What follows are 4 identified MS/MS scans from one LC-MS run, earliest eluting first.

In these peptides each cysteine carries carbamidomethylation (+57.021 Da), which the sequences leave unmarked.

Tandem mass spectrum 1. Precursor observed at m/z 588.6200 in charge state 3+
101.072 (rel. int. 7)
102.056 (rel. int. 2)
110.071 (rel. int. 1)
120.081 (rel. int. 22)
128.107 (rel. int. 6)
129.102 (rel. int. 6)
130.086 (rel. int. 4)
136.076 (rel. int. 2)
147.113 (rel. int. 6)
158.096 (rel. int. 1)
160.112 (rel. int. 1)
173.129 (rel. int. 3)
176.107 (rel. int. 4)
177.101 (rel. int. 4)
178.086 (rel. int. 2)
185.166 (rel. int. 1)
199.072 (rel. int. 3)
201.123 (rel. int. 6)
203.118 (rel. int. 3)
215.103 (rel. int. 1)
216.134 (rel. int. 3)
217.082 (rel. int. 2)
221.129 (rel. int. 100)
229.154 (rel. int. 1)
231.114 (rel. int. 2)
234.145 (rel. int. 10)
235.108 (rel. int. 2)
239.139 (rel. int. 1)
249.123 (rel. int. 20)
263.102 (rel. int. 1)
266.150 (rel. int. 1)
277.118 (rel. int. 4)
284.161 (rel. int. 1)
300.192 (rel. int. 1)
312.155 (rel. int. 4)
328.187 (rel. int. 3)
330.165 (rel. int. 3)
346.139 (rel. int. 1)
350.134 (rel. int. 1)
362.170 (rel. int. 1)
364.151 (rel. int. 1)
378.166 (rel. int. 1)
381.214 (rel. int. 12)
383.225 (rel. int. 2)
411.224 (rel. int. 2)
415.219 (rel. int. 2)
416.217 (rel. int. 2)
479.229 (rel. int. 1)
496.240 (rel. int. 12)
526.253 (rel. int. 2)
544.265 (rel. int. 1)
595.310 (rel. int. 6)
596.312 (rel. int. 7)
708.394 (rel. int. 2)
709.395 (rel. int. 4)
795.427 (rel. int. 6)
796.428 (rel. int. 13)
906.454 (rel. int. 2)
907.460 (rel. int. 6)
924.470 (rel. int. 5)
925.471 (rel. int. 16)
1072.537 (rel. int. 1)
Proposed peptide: M[+15.9949]TSQKTFESLVDFSK (confidence 99%)
Elemental formula: C77H122N18O27S; Precursor error: -3.7 ppm; Bonds covered: 8 of 14
Ions assigned:
101.072 (rel. int. 7) <Imm-Q>
102.056 (rel. int. 2) <Imm-E>
110.071 (rel. int. 1) <n/a>
120.081 (rel. int. 22) <Imm-F>
128.107 (rel. int. 6) <n/a>
129.102 (rel. int. 6) <y_1-H2O>
130.086 (rel. int. 4) <y_1-NH3>
136.076 (rel. int. 2) <n/a>
147.113 (rel. int. 6) <y_1>
158.096 (rel. int. 1) <n/a>
160.112 (rel. int. 1) <n/a>
173.129 (rel. int. 3) <n/a>
176.107 (rel. int. 4) <n/a>
177.101 (rel. int. 4) <n/a>
178.086 (rel. int. 2) <n/a>
185.166 (rel. int. 1) <n/a>
199.072 (rel. int. 3) <n/a>
201.123 (rel. int. 6) <n/a>
203.118 (rel. int. 3) <n/a>
215.103 (rel. int. 1) <n/a>
216.134 (rel. int. 3) <y_2-H2O>
217.082 (rel. int. 2) <n/a>
221.129 (rel. int. 100) <n/a>
229.154 (rel. int. 1) <n/a>
231.114 (rel. int. 2) <n/a>
234.145 (rel. int. 10) <y_2>
235.108 (rel. int. 2) <n/a>
239.139 (rel. int. 1) <n/a>
249.123 (rel. int. 20) <n/a>
263.102 (rel. int. 1) <n/a>
266.150 (rel. int. 1) <n/a>
277.118 (rel. int. 4) <n/a>
284.161 (rel. int. 1) <n/a>
300.192 (rel. int. 1) <SLV internal>
312.155 (rel. int. 4) <ESL-H2O internal>
328.187 (rel. int. 3) <LVD internal>
330.165 (rel. int. 3) <ESL internal>
346.139 (rel. int. 1) <FES-H2O internal>
350.134 (rel. int. 1) <DFS internal>
362.170 (rel. int. 1) <VDF internal>
364.151 (rel. int. 1) <FES internal>
378.166 (rel. int. 1) <TFE internal>
381.214 (rel. int. 12) <y_3>
383.225 (rel. int. 2) <n/a>
411.224 (rel. int. 2) <n/a>
415.219 (rel. int. 2) <SLVD internal>
416.217 (rel. int. 2) <n/a>
479.229 (rel. int. 1) <n/a>
496.240 (rel. int. 12) <y_4>
526.253 (rel. int. 2) <n/a>
544.265 (rel. int. 1) <n/a>
595.310 (rel. int. 6) <y_5>
596.312 (rel. int. 7) <n/a>
708.394 (rel. int. 2) <y_6>
709.395 (rel. int. 4) <n/a>
795.427 (rel. int. 6) <y_7>
796.428 (rel. int. 13) <n/a>
906.454 (rel. int. 2) <y_8-H2O>
907.460 (rel. int. 6) <n/a>
924.470 (rel. int. 5) <y_8>
925.471 (rel. int. 16) <n/a>
1072.537 (rel. int. 1) <n/a>

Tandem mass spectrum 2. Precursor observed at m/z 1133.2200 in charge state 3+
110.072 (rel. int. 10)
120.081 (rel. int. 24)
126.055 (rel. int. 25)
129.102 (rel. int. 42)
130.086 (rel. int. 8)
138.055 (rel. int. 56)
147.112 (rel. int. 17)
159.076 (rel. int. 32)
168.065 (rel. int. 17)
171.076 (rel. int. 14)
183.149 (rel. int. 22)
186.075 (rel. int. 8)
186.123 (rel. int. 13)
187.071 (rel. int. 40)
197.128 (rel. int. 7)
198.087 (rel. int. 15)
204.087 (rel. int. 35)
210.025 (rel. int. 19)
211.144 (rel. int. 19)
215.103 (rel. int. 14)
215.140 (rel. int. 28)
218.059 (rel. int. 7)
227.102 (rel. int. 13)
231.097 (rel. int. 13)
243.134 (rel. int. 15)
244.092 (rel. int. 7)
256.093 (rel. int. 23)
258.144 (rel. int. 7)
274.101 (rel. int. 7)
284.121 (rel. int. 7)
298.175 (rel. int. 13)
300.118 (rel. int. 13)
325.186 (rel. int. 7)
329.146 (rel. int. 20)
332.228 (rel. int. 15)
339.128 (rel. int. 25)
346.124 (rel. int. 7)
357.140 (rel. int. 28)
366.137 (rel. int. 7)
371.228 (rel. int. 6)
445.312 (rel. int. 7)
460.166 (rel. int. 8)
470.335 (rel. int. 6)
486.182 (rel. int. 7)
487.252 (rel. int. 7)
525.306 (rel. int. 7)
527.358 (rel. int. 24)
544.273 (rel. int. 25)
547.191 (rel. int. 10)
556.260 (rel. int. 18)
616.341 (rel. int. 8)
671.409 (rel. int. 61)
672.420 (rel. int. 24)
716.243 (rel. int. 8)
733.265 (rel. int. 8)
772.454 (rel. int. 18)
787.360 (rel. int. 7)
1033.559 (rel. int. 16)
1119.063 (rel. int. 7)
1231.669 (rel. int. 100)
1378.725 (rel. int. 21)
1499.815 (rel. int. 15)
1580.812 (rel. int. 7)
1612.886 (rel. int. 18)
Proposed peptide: DASTENDVLTNPISEETTTFPTGGFTPEIGKK via the M+1 peak (confidence 90%)
Elemental formula: C147H230N36O56; Bonds covered: 13 of 31
Ions assigned:
110.072 (rel. int. 10) <n/a>
120.081 (rel. int. 24) <Imm-F>
126.055 (rel. int. 25) <n/a>
129.102 (rel. int. 42) <y_1-H2O>
130.086 (rel. int. 8) <y_1-NH3>
138.055 (rel. int. 56) <n/a>
147.112 (rel. int. 17) <y_1>
159.076 (rel. int. 32) <a_2>
168.065 (rel. int. 17) <n/a>
171.076 (rel. int. 14) <n/a>
183.149 (rel. int. 22) <PI-CO internal>
186.075 (rel. int. 8) <n/a>
186.123 (rel. int. 13) <GK internal>
187.071 (rel. int. 40) <b_2>
197.128 (rel. int. 7) <LT-H2O internal>
198.087 (rel. int. 15) <n/a>
204.087 (rel. int. 35) <n/a>
210.025 (rel. int. 19) <n/a>
211.144 (rel. int. 19) <PI internal>
215.103 (rel. int. 14) <DV internal>
215.140 (rel. int. 28) <LT internal>
218.059 (rel. int. 7) <n/a>
227.102 (rel. int. 13) <PE internal>
231.097 (rel. int. 13) <TE internal>
243.134 (rel. int. 15) <EI internal>
244.092 (rel. int. 7) <EN internal>
256.093 (rel. int. 23) <b_3-H2O>
258.144 (rel. int. 7) <n/a>
274.101 (rel. int. 7) <b_3>
284.121 (rel. int. 7) <n/a>
298.175 (rel. int. 13) <PIS internal>
300.118 (rel. int. 13) <n/a>
325.186 (rel. int. 7) <NPI internal>
329.146 (rel. int. 20) <NDV internal>
332.228 (rel. int. 15) <y_3>
339.128 (rel. int. 25) <n/a>
346.124 (rel. int. 7) <SEE internal>
357.140 (rel. int. 28) <b_4-H2O>
366.137 (rel. int. 7) <n/a>
371.228 (rel. int. 6) <n/a>
445.312 (rel. int. 7) <y_4>
460.166 (rel. int. 8) <TEND internal>
470.335 (rel. int. 6) <n/a>
486.182 (rel. int. 7) <b_5-H2O>
487.252 (rel. int. 7) <n/a>
525.306 (rel. int. 7) <n/a>
527.358 (rel. int. 24) <n/a>
544.273 (rel. int. 25) <n/a>
547.191 (rel. int. 10) <n/a>
556.260 (rel. int. 18) <PISEE internal>
616.341 (rel. int. 8) <y_12++>
671.409 (rel. int. 61) <y_6>
672.420 (rel. int. 24) <n/a>
716.243 (rel. int. 8) <b_7-NH3>
733.265 (rel. int. 8) <b_7>
772.454 (rel. int. 18) <y_7>
787.360 (rel. int. 7) <n/a>
1033.559 (rel. int. 16) <y_10>
1119.063 (rel. int. 7) <y_21++>
1231.669 (rel. int. 100) <y_12>
1378.725 (rel. int. 21) <y_13>
1499.815 (rel. int. 15) <n/a>
1580.812 (rel. int. 7) <y_15>
1612.886 (rel. int. 18) <n/a>

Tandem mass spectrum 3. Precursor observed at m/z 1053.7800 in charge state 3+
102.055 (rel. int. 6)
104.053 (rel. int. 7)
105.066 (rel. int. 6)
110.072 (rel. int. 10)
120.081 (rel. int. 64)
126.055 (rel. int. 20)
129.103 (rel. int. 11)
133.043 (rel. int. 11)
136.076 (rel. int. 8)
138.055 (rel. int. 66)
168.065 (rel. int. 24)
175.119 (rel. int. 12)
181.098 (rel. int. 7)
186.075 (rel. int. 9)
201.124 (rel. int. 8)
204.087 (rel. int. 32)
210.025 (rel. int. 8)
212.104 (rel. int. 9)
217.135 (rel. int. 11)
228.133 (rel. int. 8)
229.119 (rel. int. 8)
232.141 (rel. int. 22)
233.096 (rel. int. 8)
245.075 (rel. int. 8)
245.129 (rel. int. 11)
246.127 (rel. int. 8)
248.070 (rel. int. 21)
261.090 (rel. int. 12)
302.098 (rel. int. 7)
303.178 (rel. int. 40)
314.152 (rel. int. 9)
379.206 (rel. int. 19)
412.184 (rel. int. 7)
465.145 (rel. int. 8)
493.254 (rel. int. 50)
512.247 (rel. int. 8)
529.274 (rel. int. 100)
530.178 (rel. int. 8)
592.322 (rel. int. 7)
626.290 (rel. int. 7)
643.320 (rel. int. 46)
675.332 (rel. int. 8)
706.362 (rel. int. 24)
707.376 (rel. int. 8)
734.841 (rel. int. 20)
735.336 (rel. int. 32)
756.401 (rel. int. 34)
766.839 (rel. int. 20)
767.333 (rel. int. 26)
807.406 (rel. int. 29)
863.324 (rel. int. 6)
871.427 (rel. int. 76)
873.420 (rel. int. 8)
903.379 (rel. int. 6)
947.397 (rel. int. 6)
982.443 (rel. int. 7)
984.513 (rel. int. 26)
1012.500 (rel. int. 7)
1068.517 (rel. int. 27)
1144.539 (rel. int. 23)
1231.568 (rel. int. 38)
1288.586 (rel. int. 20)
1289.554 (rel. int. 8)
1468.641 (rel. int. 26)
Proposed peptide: [+43.0058]-TSTNICELCTCGDEMLSCIDLNPEQR (confidence 90%)
Elemental formula: C123H203N37O50S5; Precursor error: +3.1 ppm; Bonds covered: 9 of 25
Ions assigned:
102.055 (rel. int. 6) <Imm-E>
104.053 (rel. int. 7) <Imm-M>
105.066 (rel. int. 6) <n/a>
110.072 (rel. int. 10) <n/a>
120.081 (rel. int. 64) <n/a>
126.055 (rel. int. 20) <n/a>
129.103 (rel. int. 11) <n/a>
133.043 (rel. int. 11) <Imm-C(cam)>
136.076 (rel. int. 8) <n/a>
138.055 (rel. int. 66) <n/a>
168.065 (rel. int. 24) <n/a>
175.119 (rel. int. 12) <y_1>
181.098 (rel. int. 7) <n/a>
186.075 (rel. int. 9) <n/a>
201.124 (rel. int. 8) <n/a>
204.087 (rel. int. 32) <n/a>
210.025 (rel. int. 8) <n/a>
212.104 (rel. int. 9) <n/a>
217.135 (rel. int. 11) <n/a>
228.133 (rel. int. 8) <n/a>
229.119 (rel. int. 8) <n/a>
232.141 (rel. int. 22) <n/a>
233.096 (rel. int. 8) <n/a>
245.075 (rel. int. 8) <n/a>
245.129 (rel. int. 11) <n/a>
246.127 (rel. int. 8) <n/a>
248.070 (rel. int. 21) <n/a>
261.090 (rel. int. 12) <n/a>
302.098 (rel. int. 7) <GDE internal>
303.178 (rel. int. 40) <y_2>
314.152 (rel. int. 9) <n/a>
379.206 (rel. int. 19) <n/a>
412.184 (rel. int. 7) <n/a>
465.145 (rel. int. 8) <n/a>
493.254 (rel. int. 50) <n/a>
512.247 (rel. int. 8) <y_4-NH3>
529.274 (rel. int. 100) <y_4>
530.178 (rel. int. 8) <n/a>
592.322 (rel. int. 7) <n/a>
626.290 (rel. int. 7) <y_5-NH3>
643.320 (rel. int. 46) <y_5>
675.332 (rel. int. 8) <n/a>
706.362 (rel. int. 24) <n/a>
707.376 (rel. int. 8) <n/a>
734.841 (rel. int. 20) <n/a>
735.336 (rel. int. 32) <n/a>
756.401 (rel. int. 34) <y_6>
766.839 (rel. int. 20) <n/a>
767.333 (rel. int. 26) <n/a>
807.406 (rel. int. 29) <n/a>
863.324 (rel. int. 6) <n/a>
871.427 (rel. int. 76) <y_7>
873.420 (rel. int. 8) <n/a>
903.379 (rel. int. 6) <n/a>
947.397 (rel. int. 6) <n/a>
982.443 (rel. int. 7) <n/a>
984.513 (rel. int. 26) <y_8>
1012.500 (rel. int. 7) <n/a>
1068.517 (rel. int. 27) <n/a>
1144.539 (rel. int. 23) <y_9>
1231.568 (rel. int. 38) <y_10>
1288.586 (rel. int. 20) <n/a>
1289.554 (rel. int. 8) <n/a>
1468.641 (rel. int. 26) <n/a>

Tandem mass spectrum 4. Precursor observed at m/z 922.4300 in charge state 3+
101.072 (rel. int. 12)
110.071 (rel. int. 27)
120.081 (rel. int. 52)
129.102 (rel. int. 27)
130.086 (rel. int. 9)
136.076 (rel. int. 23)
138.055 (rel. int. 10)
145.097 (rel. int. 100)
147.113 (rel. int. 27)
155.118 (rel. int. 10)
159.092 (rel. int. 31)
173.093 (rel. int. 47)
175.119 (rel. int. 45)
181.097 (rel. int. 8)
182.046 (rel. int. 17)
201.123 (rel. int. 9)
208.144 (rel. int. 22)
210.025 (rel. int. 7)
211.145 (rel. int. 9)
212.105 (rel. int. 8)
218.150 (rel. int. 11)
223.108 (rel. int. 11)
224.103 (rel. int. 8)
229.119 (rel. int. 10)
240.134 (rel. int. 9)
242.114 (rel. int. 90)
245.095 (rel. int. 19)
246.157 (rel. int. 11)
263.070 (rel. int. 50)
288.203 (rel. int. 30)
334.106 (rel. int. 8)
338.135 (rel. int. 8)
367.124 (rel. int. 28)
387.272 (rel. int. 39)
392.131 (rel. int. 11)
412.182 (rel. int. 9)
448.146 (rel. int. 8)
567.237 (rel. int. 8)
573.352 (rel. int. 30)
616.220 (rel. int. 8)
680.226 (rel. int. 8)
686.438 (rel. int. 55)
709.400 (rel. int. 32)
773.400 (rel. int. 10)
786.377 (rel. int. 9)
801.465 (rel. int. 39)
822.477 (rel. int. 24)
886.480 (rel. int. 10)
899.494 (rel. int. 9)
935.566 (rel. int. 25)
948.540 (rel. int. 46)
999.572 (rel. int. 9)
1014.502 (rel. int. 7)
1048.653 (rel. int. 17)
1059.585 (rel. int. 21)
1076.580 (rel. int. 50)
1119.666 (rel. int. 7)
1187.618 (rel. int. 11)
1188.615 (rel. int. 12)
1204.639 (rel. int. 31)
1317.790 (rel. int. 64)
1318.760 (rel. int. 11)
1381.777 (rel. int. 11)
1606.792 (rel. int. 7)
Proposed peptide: [+43.0058]-ACLGDPGSPMMCQLQQFDLWVLR (confidence 90%)
Elemental formula: C119H185N33O35S4; Precursor error: +3.2 ppm; Bonds covered: 9 of 22
Ions assigned:
101.072 (rel. int. 12) <Imm-Q>
110.071 (rel. int. 27) <n/a>
120.081 (rel. int. 52) <Imm-F>
129.102 (rel. int. 27) <n/a>
130.086 (rel. int. 9) <n/a>
136.076 (rel. int. 23) <n/a>
138.055 (rel. int. 10) <n/a>
145.097 (rel. int. 100) <n/a>
147.113 (rel. int. 27) <n/a>
155.118 (rel. int. 10) <n/a>
159.092 (rel. int. 31) <Imm-W>
173.093 (rel. int. 47) <n/a>
175.119 (rel. int. 45) <y_1>
181.097 (rel. int. 8) <n/a>
182.046 (rel. int. 17) <n/a>
201.123 (rel. int. 9) <n/a>
208.144 (rel. int. 22) <n/a>
210.025 (rel. int. 7) <n/a>
211.145 (rel. int. 9) <n/a>
212.105 (rel. int. 8) <n/a>
218.150 (rel. int. 11) <n/a>
223.108 (rel. int. 11) <n/a>
224.103 (rel. int. 8) <PGS-H2O internal>
229.119 (rel. int. 10) <n/a>
240.134 (rel. int. 9) <n/a>
242.114 (rel. int. 90) <PGS internal>
245.095 (rel. int. 19) <n/a>
246.157 (rel. int. 11) <n/a>
263.070 (rel. int. 50) <n/a>
288.203 (rel. int. 30) <y_2>
334.106 (rel. int. 8) <n/a>
338.135 (rel. int. 8) <n/a>
367.124 (rel. int. 28) <n/a>
387.272 (rel. int. 39) <y_3>
392.131 (rel. int. 11) <n/a>
412.182 (rel. int. 9) <n/a>
448.146 (rel. int. 8) <n/a>
567.237 (rel. int. 8) <n/a>
573.352 (rel. int. 30) <y_4>
616.220 (rel. int. 8) <n/a>
680.226 (rel. int. 8) <n/a>
686.438 (rel. int. 55) <y_5>
709.400 (rel. int. 32) <n/a>
773.400 (rel. int. 10) <n/a>
786.377 (rel. int. 9) <n/a>
801.465 (rel. int. 39) <y_6>
822.477 (rel. int. 24) <n/a>
886.480 (rel. int. 10) <n/a>
899.494 (rel. int. 9) <n/a>
935.566 (rel. int. 25) <n/a>
948.540 (rel. int. 46) <y_7>
999.572 (rel. int. 9) <n/a>
1014.502 (rel. int. 7) <n/a>
1048.653 (rel. int. 17) <n/a>
1059.585 (rel. int. 21) <n/a>
1076.580 (rel. int. 50) <y_8>
1119.666 (rel. int. 7) <n/a>
1187.618 (rel. int. 11) <y_9-NH3>
1188.615 (rel. int. 12) <y_9-NH3 isotope>
1204.639 (rel. int. 31) <y_9>
1317.790 (rel. int. 64) <n/a>
1318.760 (rel. int. 11) <n/a>
1381.777 (rel. int. 11) <n/a>
1606.792 (rel. int. 7) <n/a>

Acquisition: Sampled organism(s): Homo sapiens. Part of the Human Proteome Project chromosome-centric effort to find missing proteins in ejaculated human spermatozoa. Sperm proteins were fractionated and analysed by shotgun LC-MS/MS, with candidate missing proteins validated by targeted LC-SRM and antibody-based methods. Sample details: material: ejaculated spermatozoa. The technique used to fragment the peptides was HCD.